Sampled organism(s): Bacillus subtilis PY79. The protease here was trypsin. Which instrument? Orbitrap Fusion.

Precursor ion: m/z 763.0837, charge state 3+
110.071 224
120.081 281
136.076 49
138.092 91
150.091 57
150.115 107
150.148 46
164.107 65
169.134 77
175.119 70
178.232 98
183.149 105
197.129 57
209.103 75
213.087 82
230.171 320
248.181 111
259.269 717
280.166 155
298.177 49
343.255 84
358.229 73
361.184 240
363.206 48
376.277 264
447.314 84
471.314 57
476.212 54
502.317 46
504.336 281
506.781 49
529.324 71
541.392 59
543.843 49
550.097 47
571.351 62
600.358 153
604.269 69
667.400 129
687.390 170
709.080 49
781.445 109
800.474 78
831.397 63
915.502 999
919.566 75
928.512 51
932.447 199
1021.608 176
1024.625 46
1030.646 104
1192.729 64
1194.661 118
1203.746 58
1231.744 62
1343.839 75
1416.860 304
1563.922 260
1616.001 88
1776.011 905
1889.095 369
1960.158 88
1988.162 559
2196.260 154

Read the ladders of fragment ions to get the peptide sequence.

Neutral mass 2286.229 Da (precursor m/z 763.0837, 3+).

y ions read from the C-terminal end; the starting point is water plus a proton (19.018):
y1 376.277: +357.259 = K(+229.16)
y2 447.314: +71.037 = A
y3 504.336: +57.022 = G
y4 667.400: +163.064 = Y
y5 781.445: +114.045 = N
y6 928.512: +147.067 = F
From the end of the y ladder to the whole peptide (MH+): 1358.72 = a gap of unknown composition

Stepping through the b ions from the N-terminus, beginning from a proton (1.007):
b1 358.229: +357.222 = Q with the terminal +229.16
b2 471.314: +113.085 = L/I
b3 600.358: +129.044 = E
b4 687.390: +87.032 = S
b5 800.474: +113.084 = L/I
b6 915.502: +115.028 = D

The complement of y 928.512 lies 444.23 from b 915.502: a gap of unknown composition

Together the steps give [TMT6plex]-QLESLD[444.23 Da]FNYGAK[TMT6plex], with each open stretch written as its mass. L is written for L/I.

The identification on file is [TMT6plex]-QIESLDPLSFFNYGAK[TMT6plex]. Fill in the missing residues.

444.23: PLSF, 444.237 by calculation
Total: 2286.230 Da calculated, 2286.229 Da from the precursor.

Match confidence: high
Peak annotations: F immonium 120.08, Y immonium 136.08, whole tag 230.17, internal PLS-H2O 280.17, internal PLS 298.18, b1 358.23, y1 376.28, y2 447.31, b2 471.31, y3 504.34, b3 600.36, y4 667.40, b4 687.39, y5 781.45, b5 800.47, b6 915.50, y6 928.51, b9-H2O 1194.66